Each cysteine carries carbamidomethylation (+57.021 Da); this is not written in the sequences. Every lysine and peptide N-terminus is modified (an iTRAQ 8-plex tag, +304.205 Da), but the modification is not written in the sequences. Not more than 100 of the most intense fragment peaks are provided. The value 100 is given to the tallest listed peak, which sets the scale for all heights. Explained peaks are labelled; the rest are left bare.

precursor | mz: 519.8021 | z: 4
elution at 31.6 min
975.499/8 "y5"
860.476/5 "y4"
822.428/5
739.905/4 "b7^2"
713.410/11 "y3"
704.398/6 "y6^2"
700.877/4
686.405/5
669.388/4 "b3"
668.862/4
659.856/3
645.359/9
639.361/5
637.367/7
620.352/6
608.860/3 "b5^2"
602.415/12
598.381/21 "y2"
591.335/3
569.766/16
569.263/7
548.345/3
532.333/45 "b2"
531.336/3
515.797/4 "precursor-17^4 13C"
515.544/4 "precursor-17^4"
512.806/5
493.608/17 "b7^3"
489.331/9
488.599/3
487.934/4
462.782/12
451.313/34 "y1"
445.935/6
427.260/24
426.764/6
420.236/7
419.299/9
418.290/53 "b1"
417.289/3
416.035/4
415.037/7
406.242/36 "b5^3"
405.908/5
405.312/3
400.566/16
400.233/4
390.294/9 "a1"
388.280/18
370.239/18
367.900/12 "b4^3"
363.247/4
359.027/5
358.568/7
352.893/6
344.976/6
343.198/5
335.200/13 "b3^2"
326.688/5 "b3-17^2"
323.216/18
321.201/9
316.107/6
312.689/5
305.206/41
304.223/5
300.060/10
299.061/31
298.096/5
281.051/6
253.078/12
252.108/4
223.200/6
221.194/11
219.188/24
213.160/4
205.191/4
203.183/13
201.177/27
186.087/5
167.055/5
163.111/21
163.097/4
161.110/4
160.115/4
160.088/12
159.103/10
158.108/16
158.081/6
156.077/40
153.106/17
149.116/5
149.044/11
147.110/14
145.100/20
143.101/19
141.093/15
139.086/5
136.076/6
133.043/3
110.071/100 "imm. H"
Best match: LNHKDFDFK - 99%
Elemental formula: C75[13C]21H150N23[15N]3O24
Calculated monoisotopic mass: 2075.1932 Da
Matched intensity: 34%
Bonds covered: 8 of 8
Neutral mass: 2075.179 Da

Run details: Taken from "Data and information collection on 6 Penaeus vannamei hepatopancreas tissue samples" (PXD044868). The sample material stems from Penaeus vannamei. Digest: trypsin. The instrument was Q Exactive HF.